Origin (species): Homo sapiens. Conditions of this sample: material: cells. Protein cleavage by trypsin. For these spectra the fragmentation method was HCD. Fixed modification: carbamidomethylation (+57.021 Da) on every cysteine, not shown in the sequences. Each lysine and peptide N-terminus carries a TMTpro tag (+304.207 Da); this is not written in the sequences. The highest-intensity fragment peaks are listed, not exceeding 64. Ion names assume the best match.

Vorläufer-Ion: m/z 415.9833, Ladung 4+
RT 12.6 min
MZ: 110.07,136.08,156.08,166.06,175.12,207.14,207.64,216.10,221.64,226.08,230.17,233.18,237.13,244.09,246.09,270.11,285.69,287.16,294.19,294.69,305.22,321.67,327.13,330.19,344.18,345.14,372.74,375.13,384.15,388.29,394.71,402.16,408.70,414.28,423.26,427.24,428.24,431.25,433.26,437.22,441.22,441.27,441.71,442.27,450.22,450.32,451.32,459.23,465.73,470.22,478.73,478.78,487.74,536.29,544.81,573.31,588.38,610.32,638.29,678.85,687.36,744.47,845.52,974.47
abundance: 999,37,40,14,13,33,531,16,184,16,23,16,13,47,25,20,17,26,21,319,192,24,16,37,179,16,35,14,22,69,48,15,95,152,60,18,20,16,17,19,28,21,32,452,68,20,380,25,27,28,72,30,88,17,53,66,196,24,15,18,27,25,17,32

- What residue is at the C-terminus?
  That is lysine (K).

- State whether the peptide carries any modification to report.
  No, none.

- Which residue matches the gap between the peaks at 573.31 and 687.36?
  The gap equals 114.05 and corresponds to asparagine (N), which has a residue mass of 114.04.

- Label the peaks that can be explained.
  451.32 = y1, 588.38 = y2, 294.69 = y2^2, 744.47 = y4, 372.74 = y4^2, 845.52 = y5, 423.26 = y5^2, 544.81 = y7^2, 610.32 = y8^2, 442.27 = b1, 221.64 = b1^2, 573.31 = b2, 287.16 = b2^2, 687.36 = b3, 344.18 = b3^2, 408.70 = b4^2, 459.23 = b5^2, 974.47 = b6, 487.74 = b6^2, 478.78 = y6-H2O^2, 536.29 = y7-NH3^2, 450.22 = b5-H2O^2, 478.73 = b6-H2O^2, 414.28 = a1, 216.10 = int(NE-CO), 226.08 = int(NE-H2O), 237.13 = int(VH), 244.09 = int(NE), 246.09 = int(MN), 327.13 = int(NET-H2O), 345.14 = int(NET), 375.13 = int(MNE), 402.16 = int(NETG), 110.07 = H immonium, 305.22 = cleaved tag

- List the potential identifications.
  HMNETGVHK
Estimated probability: 99%

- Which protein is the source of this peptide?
  TATA-binding protein-associated factor 172 (BTAF1, O14981), residues 381 to 389.